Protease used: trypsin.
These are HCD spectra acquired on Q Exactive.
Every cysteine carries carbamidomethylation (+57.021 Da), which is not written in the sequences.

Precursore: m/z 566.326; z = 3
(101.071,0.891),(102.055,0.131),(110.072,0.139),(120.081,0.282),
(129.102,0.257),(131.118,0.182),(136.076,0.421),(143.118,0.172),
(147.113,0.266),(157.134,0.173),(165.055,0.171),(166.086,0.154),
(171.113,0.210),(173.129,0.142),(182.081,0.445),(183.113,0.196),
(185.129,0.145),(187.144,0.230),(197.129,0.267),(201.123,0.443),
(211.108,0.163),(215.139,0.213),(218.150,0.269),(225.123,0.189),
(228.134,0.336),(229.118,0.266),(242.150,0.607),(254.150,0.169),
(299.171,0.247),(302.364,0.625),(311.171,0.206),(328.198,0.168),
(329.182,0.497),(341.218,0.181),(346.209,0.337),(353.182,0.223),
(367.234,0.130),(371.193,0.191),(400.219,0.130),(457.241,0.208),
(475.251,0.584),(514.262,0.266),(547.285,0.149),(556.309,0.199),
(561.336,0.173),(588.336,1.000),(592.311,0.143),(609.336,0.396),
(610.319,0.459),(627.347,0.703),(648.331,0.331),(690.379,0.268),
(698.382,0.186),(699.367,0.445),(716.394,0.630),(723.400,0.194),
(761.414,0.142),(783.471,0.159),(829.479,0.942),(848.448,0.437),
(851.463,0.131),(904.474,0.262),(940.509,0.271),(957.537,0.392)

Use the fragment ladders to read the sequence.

Precursor at m/z 566.326 and 3+, hence neutral mass 1695.956 Da.

y series | from C-terminus | start H2O + H+ (19.018):
y1 147.113: +128.095 = K
y2 218.150: +71.037 = A
y3 346.209: +128.059 = Q
y4 475.251: +129.042 = E
y5 588.336: +113.085 = L/I
y6 716.394: +128.058 = Q
y7 829.479: +113.085 = L/I
y8 957.537: +128.058 = Q
From the last y ion up to MH+: 739.43 = a stretch of undetermined residues

b ladder from the N-terminus, baseline proton = 1.007:
b2 228.134: +227.127 = tentatively A + R, or L/I + N, or Q + V, order unknown
b3 329.182: +101.048 = T
b5 556.309: +227.127 = tentatively A + R, or L/I + N, or Q + V, order unknown
b6 627.347: +71.038 = A

Joining the ladders at b 627.347 and y 957.537: 113.09 = L/I

These singly charged ions give only part of the sequence: {227.127}T{227.127}ALQLQLEQAK. Leu and Ile weigh the same, so both are written L.

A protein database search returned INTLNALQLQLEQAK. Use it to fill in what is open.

227.127 = IN (calculated 227.127)
227.127 = LN (calculated 227.127)
Calculated mass 1695.952 Da; observed 1695.956 Da.

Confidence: confident
Assigned peaks:
y1	147.113
y2	218.150
y3	346.209
y4	475.251
y5	588.336
y6	716.394
y7	829.479
y8	957.537
b2	228.134
b3	329.182
b5	556.309
b6	627.347
y1-18	129.102
y2-17	201.123
y3-18	328.198
y4-18	457.241
y6-18	698.382
y6-17	699.367
y8-17	940.509
b2-17	211.108
b3-18	311.171
b6-18	609.336
b6-17	610.319
b7-17	723.400
b8-17	851.463
internal AL-28	157.134
internal AL	185.129
internal TL-28	187.144
internal TL-18	197.129
internal TL	215.139
internal LQ	242.150
internal LNA	299.171
internal QLE-18	353.182
internal QLE	371.193
internal TLNA	400.219
immonium Q	101.071
immonium E	102.055